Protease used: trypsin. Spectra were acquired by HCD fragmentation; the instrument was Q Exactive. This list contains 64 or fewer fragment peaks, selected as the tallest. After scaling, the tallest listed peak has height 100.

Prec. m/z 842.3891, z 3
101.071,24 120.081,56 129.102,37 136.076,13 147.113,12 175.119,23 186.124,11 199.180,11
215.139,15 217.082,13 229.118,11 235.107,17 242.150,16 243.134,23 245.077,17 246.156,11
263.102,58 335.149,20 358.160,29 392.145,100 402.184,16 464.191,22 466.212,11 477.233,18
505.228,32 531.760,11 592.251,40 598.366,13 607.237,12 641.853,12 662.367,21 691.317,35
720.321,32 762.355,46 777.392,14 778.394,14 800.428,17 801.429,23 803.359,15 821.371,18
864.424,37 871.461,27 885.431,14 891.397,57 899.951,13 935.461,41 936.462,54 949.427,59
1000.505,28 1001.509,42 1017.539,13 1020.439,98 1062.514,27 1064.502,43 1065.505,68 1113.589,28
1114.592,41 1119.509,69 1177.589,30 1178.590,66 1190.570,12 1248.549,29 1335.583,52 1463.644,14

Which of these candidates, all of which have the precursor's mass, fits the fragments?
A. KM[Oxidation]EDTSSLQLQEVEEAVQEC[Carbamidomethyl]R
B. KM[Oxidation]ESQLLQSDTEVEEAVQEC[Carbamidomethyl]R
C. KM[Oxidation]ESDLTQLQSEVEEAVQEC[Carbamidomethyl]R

C, KM[Oxidation]ESDLTQLQSEVEEAVQEC[Carbamidomethyl]R.

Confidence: 99%
Peaks accounted for:
mz,ion
1020.439,y8
1119.509,y9
949.427,b8
891.397,y7
1335.583,y11
762.355,y6
592.251,y4
691.317,y5
720.321,b6
358.160,internal EVE
1248.549,y10
1062.514,b9
101.071,immonium Q
175.119,y1
464.191,y3
335.149,y2
821.371,b7
402.184,b7-18(2+)
803.359,b7-18
885.431,b8-64
1463.644,y12
607.237,b5
1190.570,b10
531.760,b9(2+)
466.212,b8-18(2+)
Apparently also in the isolation window: FDEILEASDGIM[Oxidation]VAR, 2+, precursor 841.41. Ions: y2 246.156, b2 263.102, b3 392.145, b4 505.228, y6 662.367, y7 777.392, y8 864.424, y9 935.461, y10 1064.502, y11 1177.589